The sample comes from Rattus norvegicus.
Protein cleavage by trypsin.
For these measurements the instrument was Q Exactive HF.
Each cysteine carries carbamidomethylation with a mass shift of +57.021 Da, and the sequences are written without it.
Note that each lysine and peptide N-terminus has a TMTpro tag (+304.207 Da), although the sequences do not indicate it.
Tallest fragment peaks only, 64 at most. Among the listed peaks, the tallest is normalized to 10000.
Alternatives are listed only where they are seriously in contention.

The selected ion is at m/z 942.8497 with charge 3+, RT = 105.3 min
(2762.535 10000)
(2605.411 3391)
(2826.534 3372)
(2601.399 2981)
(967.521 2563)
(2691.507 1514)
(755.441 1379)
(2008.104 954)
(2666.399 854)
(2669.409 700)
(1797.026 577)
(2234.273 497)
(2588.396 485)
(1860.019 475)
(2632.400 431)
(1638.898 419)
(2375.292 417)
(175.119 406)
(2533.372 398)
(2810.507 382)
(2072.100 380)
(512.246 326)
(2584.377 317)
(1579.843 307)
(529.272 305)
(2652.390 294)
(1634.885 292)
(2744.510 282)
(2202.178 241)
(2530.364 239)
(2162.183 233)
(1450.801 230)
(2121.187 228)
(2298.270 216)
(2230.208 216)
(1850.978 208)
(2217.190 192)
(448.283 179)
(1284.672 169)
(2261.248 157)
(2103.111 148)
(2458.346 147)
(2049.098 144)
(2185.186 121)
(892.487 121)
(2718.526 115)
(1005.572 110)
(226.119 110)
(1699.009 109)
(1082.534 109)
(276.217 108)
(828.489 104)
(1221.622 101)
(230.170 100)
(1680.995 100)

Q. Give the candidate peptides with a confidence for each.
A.
1. M[Oxidation]NVLNLLEEVLRDPDLLPQER (confidence 99%)

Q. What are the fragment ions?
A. 175.119 is y1 | 512.246 is y4-17 | 529.272 is y4 | 755.441 is y6 | 828.489 is b5-64 | 892.487 is b5 | 967.521 is y8 | 1005.572 is b6 | 1221.622 is y10-17 | 1450.801 is y12 | 1579.843 is y13 | 1680.995 is b12-64 | 1860.019 is b13 | 2008.104 is b15-64 | 2049.098 is y17 | 2072.100 is b15 | 2121.187 is b16-64 | 2162.183 is y18 | 2185.186 is b16 | 2234.273 is b17-64 | 2261.248 is y19 | 2298.270 is b17 | 2375.292 is y20 | 2826.534 is precursor

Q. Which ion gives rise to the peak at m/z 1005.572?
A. That's b6 at m/z 1005.572, in other words the first 6 residues (MNVLNL), charge 1+.

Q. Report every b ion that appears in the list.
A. b5, b6, b13, b15, b16 and b17.

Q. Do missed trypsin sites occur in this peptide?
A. 1 missed, following R12.